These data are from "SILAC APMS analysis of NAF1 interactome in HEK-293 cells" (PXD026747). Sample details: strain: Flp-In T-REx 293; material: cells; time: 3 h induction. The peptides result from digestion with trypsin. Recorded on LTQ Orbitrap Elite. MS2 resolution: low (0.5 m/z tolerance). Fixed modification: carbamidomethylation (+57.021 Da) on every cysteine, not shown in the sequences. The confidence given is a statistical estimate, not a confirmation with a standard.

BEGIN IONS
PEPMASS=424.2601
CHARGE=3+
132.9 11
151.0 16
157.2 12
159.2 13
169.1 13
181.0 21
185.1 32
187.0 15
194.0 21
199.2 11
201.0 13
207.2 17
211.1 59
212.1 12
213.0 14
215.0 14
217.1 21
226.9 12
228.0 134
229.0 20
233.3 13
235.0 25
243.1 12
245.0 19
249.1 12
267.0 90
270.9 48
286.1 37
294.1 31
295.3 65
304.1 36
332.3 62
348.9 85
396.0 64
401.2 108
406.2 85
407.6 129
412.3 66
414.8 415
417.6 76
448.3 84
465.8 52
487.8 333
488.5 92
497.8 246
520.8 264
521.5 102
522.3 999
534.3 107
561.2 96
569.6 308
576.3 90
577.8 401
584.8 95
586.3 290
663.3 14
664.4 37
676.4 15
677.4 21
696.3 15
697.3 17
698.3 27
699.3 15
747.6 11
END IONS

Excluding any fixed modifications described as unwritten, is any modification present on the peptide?
Yes; a SILAC label on K11.

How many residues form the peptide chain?
11 residues in total.

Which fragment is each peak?
211.1 = b2-NH3+ | 228.0 = b2+ | 295.3 = b5-H2O++ | 304.1 = b5++ | 348.9 = y9+++ | 401.2 = y7++ | 465.8 = y8++ | 522.3 = y9++ | 534.3 = y5-NH3+ | 561.2 = b10++ | 586.3 = y10++ | 664.4 = y6+

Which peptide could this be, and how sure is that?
{"VQIEHISSLIK[Label:2H(4)]": "99%"}